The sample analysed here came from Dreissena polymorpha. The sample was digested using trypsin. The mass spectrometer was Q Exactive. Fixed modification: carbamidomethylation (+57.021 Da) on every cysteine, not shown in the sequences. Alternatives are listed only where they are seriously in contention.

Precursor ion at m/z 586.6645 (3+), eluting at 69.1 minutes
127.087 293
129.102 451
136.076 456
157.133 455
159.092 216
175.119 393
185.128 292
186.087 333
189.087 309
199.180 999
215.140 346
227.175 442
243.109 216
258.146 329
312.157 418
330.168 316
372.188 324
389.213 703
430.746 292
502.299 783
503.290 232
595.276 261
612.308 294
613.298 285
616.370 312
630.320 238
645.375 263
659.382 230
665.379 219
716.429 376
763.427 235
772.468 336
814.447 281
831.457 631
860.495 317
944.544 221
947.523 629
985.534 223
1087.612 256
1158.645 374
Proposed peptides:
1. STGQIIADSILNLKER (probable, 90%)
PTMs: none
Elemental formula: C75H132N22O26
Calculated mass: 1756.9683 Da
Mass error: +1.9 ppm
Matched intensity: 13%
Protein: Histone deacetylase 11 (DPMN_118166, A0A9D4GFY1)
Residues: 337-352
Neutral mass: 1756.972 Da
Order taken from the database: S1-T2, G3-I6, D8-I10, N12-E15
Fragment annotation: 175.119 y1 | 659.382 y5 | 772.468 y6 | 1087.612 y9 | 1158.645 y10 | 189.087 b2